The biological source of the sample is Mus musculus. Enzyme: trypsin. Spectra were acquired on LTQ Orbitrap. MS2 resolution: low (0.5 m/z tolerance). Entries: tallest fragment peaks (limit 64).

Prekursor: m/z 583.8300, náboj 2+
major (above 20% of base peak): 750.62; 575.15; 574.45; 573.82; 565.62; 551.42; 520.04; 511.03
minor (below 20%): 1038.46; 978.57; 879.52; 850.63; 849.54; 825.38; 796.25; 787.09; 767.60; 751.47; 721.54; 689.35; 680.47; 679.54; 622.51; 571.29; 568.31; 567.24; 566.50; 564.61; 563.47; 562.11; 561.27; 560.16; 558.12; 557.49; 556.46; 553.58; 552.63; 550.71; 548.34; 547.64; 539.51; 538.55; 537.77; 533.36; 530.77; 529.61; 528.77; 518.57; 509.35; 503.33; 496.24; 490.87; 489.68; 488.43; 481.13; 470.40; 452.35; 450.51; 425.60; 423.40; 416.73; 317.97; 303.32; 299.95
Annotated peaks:
mz,ion
303.32,y2 +RK
450.51,y3 +F
551.42,y4 +T
679.54,y5 +K
750.62,y6 +A
849.54,y7 +V
425.60,y7++
978.57,y8 +E
488.43,b5
511.03,b9++
533.36,y4-H2O
470.40,b5-H2O
575.15,parent-H2O++
680.47,y5 13C
751.47,y6 13C
Suggested sequence: STEVAKTFRK (0.99)
Modified residues: none; Chemical formula: C51H87N15O16; Calculated monoisotopic mass: 1165.6455 Da; Error: -0.1 ppm; Intensity explained: 35%; Backbone bonds with an ion: 8 of 9; Source protein: Plastin-2 (Lcp1, Q61233); Taxon: Mus musculus; Measured neutral mass: 1165.645 Da